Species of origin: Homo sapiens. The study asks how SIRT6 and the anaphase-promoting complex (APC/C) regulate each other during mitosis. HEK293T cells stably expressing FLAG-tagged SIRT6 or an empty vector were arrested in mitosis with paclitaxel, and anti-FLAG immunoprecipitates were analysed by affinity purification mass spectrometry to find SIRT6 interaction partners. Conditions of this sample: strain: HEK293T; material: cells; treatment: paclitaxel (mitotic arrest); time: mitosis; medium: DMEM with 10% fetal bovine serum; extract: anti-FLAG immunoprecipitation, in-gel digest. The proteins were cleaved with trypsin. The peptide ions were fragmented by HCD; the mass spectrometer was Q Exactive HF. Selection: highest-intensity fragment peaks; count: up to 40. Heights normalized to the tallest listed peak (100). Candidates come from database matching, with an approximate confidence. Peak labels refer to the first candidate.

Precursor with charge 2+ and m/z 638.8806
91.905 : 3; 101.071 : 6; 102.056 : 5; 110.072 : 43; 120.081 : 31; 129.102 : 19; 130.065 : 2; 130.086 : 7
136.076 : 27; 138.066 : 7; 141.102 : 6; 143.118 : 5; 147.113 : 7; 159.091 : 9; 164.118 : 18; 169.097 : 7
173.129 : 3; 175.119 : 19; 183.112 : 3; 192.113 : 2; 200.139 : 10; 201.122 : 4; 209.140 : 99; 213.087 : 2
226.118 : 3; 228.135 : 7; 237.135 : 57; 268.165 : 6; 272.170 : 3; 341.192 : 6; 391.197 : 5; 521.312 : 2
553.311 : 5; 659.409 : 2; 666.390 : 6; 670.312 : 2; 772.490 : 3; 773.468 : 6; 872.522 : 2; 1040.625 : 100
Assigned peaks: y1 +R = 175.12 | y6 = 773.47 | y9 +PAV = 1040.63 | b2 +HV = 237.14 | a2 = 209.14 | PA-CO internal = 141.10 | PA internal = 169.10 | LS-CO internal = 173.13 | LS-H2O internal = 183.11 | LS internal = 201.12 | VPA internal = 268.17 | PAVWV internal = 553.31 | immonium H = 110.07 | immonium W = 159.09
Candidates, best first: {"HVPAVWVLLSR": 0.90}
Modifications: none; Chemical formula: C61H97N17O13; Calculated mass: 1275.7452 Da; Share of listed intensity explained: 65%; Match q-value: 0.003; Source protein: Ribonuclease P protein subunit p25-like protein (RPP25L, Q8N5L8); Protein positions: 113-123; Taxon: Homo sapiens; Order taken from the database: H1-V2, P3-V5, W6-S10